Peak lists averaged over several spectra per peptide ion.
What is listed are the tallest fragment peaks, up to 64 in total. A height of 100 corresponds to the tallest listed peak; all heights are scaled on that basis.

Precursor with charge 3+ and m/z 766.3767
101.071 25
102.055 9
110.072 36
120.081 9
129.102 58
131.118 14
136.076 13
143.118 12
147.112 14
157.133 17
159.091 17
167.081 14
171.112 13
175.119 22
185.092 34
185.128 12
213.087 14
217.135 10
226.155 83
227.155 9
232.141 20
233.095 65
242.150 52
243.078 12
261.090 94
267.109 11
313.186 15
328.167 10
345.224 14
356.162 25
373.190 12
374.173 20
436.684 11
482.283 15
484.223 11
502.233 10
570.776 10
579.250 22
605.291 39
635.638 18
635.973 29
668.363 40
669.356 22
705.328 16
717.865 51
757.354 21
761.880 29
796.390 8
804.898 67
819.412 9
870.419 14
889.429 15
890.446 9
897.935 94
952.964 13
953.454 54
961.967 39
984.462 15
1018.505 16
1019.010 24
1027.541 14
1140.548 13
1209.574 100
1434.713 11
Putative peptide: HEGPEGAGHLGDLPALVVNN(deam)DGK (prob. 30%) or HEGPEGAGHLGDLPALVVN(deam)NDGK (prob. 30%)
Labelled peaks (first sequence): 129.102 [y1-18], 110.072 [imm(H)], 579.250 [b12^2+], 147.112 [y1], 1027.541 [y10], 436.684 [b9^2+], 484.223 [b10-18^2+], 267.109 [b2], 102.055 [imm(E)]

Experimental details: The biological material was derived from Escherichia coli. Fragmentation: HCD.